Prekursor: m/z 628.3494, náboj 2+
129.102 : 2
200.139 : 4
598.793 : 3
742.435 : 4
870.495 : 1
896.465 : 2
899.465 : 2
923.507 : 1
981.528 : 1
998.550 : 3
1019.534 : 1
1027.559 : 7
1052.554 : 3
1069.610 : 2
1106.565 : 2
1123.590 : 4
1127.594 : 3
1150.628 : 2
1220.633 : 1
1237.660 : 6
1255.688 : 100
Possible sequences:
1) KEQQPKVRGW 90%
Mods: none | Molecular formula: C56H90N18O15 | Theoretical neutral mass: 1254.6833 Da | Precursor mass error: +0.8 ppm | Protein: Peroxisomal membrane protein PEX13 (PEX13, Q92968) | Protein's organism: Homo sapiens | Stretches of unproven order: P5-W10
Assigned peaks:
742.435 y6
870.495 y7
981.528 y8-17
998.550 y8
1127.594 y9
1255.688 precursor

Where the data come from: The sample originates from Homo sapiens. Protease digestion: not performed. Instrument used: Orbitrap Fusion Lumos.